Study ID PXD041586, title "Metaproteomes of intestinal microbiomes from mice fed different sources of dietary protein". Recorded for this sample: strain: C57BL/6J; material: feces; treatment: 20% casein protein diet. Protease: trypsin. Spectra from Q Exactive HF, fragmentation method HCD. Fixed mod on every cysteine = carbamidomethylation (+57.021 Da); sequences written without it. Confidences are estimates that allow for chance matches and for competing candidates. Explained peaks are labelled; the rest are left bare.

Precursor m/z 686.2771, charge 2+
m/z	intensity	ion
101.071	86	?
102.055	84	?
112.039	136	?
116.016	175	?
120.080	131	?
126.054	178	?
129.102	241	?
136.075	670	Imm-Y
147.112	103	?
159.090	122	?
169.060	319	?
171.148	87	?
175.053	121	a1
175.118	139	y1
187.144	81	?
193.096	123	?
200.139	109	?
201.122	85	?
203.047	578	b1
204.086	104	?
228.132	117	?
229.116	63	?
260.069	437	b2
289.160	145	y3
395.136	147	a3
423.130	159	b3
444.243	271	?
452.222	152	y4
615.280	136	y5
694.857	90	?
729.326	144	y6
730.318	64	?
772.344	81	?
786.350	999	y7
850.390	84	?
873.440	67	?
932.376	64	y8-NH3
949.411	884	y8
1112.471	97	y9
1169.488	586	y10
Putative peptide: [Acetyl]-CGYYGNYYGGR
Chance of being right: 99%
Modified residues: acetylation on the N-terminus | Monoisotopic mass: 1370.5350 Da | Mass error: +3.4 ppm | Explained intensity: 65% | Cleavages seen: 9 of 10 | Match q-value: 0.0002